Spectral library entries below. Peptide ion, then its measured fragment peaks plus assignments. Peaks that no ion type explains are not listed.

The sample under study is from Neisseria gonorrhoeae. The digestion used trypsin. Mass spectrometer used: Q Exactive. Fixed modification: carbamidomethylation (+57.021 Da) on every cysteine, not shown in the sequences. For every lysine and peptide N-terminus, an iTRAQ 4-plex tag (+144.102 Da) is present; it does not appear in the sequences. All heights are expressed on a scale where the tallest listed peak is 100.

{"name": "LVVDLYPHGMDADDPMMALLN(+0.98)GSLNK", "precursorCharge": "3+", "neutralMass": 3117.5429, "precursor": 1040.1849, "MZ": [110.071, 136.076, 145.109, 207.124, 229.100, 230.199, 235.119, 258.193, 291.215, 357.262, 360.142, 405.257, 431.180, 456.331, 518.345, 571.358, 605.374, 645.371, 662.396, 684.440, 692.858, 759.414, 760.401, 777.422, 785.890, 819.513, 847.506, 872.491, 873.480, 890.506, 1003.598, 1022.980, 1074.625, 1081.625, 1138.634, 1205.654, 1433.776, 1667.786, 1685.791, 1782.844, 1913.899, 2115.979], "rel_int": [6, 8, 22, 6, 2, 5, 8, 17, 26, 14, 6, 22, 2, 14, 8, 65, 7, 3, 58, 45, 3, 6, 7, 76, 6, 6, 27, 3, 2, 38, 12, 8, 14, 12, 10, 5, 9, 16, 100, 41, 28, 21], "label": ["imm. H", "imm. Y", "cleaved tag", "internal PH-CO", "internal PM", "a1", "internal PH", "b1", "y1", "b2", "internal PMM", "y2", "internal PMMA", "b3", "y3", "b4", "y4", "y5-NH3", "y5", "b5", "b11^2+", "y6-H2O", "y6-NH3", "y6", "b13^2+", "a6", "b6", "y7-H2O", "y7-NH3", "y7", "y8", "b17^2+", "y9", "b8", "b9", "y10", "y12", "b14-H2O", "b14", "b15", "b16", "b18"]}
Match probability: 99%

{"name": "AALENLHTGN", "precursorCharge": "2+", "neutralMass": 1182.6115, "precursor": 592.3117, "MZ": [110.072, 133.061, 145.109, 188.151, 216.146, 259.188, 287.183, 372.273, 400.269, 410.177, 428.189, 529.311, 615.359, 643.353, 728.441, 756.436, 893.494, 994.537], "rel_int": [63, 5, 32, 16, 18, 7, 18, 12, 25, 12, 6, 43, 8, 100, 13, 50, 12, 8], "label": ["imm. H", "y1", "cleaved tag", "a1", "b1", "a2", "b2", "a3", "b3", "y4-H2O", "y4", "b4", "a5", "b5", "a6", "b6", "b7", "b8"]}
Match probability: 99%